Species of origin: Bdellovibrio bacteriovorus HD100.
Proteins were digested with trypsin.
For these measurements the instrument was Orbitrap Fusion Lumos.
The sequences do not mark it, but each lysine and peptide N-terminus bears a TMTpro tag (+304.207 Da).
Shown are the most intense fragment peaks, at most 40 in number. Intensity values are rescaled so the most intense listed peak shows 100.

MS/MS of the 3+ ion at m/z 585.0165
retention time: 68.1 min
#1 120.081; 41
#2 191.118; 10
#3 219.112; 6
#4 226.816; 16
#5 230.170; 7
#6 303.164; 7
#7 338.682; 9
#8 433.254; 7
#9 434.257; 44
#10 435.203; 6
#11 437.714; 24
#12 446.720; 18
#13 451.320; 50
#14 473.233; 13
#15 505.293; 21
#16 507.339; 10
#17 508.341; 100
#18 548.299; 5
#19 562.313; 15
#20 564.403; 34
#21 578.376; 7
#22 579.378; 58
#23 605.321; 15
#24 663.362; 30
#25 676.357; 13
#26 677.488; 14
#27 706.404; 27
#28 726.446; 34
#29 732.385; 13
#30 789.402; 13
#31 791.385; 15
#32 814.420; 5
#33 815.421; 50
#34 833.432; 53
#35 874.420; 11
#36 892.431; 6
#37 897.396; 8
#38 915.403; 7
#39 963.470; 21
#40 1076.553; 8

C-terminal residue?
K, that is, lysine.

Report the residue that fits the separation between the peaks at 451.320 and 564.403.
The spacing comes out at 113.083. That corresponds to leucine or isoleucine (L/I), residue mass 113.084.

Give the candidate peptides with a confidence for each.
DQGADTALLIK (confidence 99%)

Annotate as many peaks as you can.
451.320 is y1, 548.299 is b2, 564.403 is y2, 605.321 is b3, 676.357 is b4, 677.488 is y3, 791.385 is b5, 874.420 is b6-H2O, 892.431 is b6, 963.470 is b7, 1076.553 is b8

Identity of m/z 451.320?
At m/z 451.320: y1, corresponding to the last residue (K), charge 1+.